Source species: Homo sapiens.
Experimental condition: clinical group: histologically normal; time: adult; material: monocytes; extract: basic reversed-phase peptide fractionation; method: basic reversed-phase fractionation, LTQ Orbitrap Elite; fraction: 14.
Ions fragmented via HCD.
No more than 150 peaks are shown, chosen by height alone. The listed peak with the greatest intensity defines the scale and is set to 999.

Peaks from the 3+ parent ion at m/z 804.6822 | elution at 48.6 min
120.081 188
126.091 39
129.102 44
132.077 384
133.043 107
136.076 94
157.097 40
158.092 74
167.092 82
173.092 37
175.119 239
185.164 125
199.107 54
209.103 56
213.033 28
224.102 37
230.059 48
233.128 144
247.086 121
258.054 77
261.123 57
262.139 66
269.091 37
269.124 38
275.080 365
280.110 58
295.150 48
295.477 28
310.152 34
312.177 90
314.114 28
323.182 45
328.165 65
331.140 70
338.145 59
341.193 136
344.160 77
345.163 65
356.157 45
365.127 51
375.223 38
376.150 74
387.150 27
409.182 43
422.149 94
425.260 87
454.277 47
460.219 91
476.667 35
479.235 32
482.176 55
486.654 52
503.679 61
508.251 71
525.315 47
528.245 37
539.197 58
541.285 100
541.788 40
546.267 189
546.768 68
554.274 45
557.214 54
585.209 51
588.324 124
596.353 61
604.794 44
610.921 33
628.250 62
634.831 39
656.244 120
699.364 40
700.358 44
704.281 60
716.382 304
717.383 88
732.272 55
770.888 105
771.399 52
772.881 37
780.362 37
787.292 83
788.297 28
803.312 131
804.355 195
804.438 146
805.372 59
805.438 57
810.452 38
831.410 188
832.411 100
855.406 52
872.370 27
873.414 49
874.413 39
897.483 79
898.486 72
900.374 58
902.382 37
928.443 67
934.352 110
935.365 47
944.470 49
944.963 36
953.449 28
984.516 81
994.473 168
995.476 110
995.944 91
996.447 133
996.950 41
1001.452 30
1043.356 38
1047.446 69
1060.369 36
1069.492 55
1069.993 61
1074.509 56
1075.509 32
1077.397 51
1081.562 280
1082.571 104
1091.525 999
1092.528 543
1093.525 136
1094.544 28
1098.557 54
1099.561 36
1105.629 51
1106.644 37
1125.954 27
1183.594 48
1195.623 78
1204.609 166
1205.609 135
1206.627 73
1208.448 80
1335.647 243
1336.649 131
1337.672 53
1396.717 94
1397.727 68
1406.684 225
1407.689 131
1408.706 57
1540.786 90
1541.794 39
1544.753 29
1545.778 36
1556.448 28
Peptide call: NC(+57.02)FGC(+57.02)ETHAMLPYDQYLHR
Probability correct: 99%
Other candidates: none found
Mods: carbamidomethylation on C2 and carbamidomethylation on C5
Elemental formula: C104H150N30O31S3
Protein: Glucose-6-phosphate isomerase (GPI, P06744)
Position in protein: 329-347
Taxon: Homo sapiens
Residues whose order the peaks leave open: N1-C2, G4-H8
Fragment matches: y1 +R at 175.12, y2 +H at 312.18, y3 +L at 425.26, y4 +Y at 588.32, y5 +Q at 716.38, y6 +D at 831.41, y7 +Y at 994.47, y8 +P at 1091.53, y8²⁺ at 546.27, y9 +L at 1204.61, y10 +M at 1335.65, y11 +A at 1406.68, y16²⁺ at 995.94, b2 +NC(+57.02) at 275.08, b3 +F at 422.15, b8²⁺ at 503.68, b9²⁺ +A at 539.20, y1-NH3 at 158.09, y2-NH3 at 295.15, b2-NH3 at 258.05, b9-NH3 at 1060.37, a2 at 247.09, internal-HA at 209.10, internal-PY-CO at 233.13, internal-PY at 261.12, internal-THA at 310.15, internal-C(+57.02)FG at 365.13, internal-PYD at 376.15, imm(F) at 120.08, imm(C(cam)) at 133.04, imm(Y) at 136.08, y8²⁺ 13C at 546.77, y5 13C at 717.38, y6 13C at 832.41, y7 13C at 995.48, y16²⁺ 13C at 996.45, y16²⁺ 13C2 at 996.95, y8 13C at 1092.53, y8 13C2 at 1093.53, y9 13C at 1205.61, y10 13C at 1336.65, y11 13C at 1407.69